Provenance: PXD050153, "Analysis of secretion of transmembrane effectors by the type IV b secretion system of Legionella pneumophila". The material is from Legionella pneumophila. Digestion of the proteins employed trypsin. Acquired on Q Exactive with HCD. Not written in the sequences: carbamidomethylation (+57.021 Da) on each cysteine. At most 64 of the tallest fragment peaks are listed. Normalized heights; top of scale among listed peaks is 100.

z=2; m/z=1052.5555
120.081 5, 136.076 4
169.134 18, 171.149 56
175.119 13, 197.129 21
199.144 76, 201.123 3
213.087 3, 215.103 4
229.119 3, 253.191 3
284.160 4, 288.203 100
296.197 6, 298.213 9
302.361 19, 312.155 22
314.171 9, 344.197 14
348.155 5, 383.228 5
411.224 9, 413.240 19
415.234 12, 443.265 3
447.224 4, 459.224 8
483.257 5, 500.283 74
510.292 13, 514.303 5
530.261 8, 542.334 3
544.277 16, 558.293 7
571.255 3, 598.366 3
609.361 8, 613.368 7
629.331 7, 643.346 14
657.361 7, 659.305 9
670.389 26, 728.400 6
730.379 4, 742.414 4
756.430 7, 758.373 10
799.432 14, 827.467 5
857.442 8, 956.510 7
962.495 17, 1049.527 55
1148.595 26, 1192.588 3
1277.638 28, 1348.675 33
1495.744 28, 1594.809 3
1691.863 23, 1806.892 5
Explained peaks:
y(1)+ +R 175.12
y(2)+ +I 288.20
y(4)+ +PD 500.28
y(5)+ +I 613.37
y(6)+ +G 670.39
y(7)+ +E 799.43
y(8)+ +Y 962.50
y(9)+ +S 1049.53
y(10)+ +V 1148.60
y(11)+ +E 1277.64
y(12)+ +A 1348.68
y(13)+ +F 1495.74
y(14)+ +V 1594.81
y(15)+ +P 1691.86
y(16)+ +D 1806.89
b(2)+ +VV 199.14
b(3)+ +V 298.21
b(4)+ +D 413.24
b(5)+ +P 510.29
b(6)+ +V 609.36
b(7)+ +F 756.43
b(8)+ +A 827.47
b(9)+ +E 956.51
y(4)-NH3+ 483.26
a(2)+ 171.15
internal PV-CO 169.13
internal PV 197.13
internal EV-CO 201.12
internal DP 213.09
internal VD 215.10
internal EV 229.12
internal VDP 312.16
internal VVD 314.17
internal PVF 344.20
internal FAE 348.16
internal VVDP 411.22
internal PVFA 415.23
internal VFAE 447.22
internal DPVF 459.22
internal PVFAE 544.28
internal PVFAEV 643.35
Imm-F 120.08
Imm-Y 136.08
Proposed sequence: VVVDPVFAEVSYEGIPDIR (99%)
Modifications: none; Intensity explained: 87%; Cleavages seen: 16 of 18; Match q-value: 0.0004; Order taken from the database: P16-D17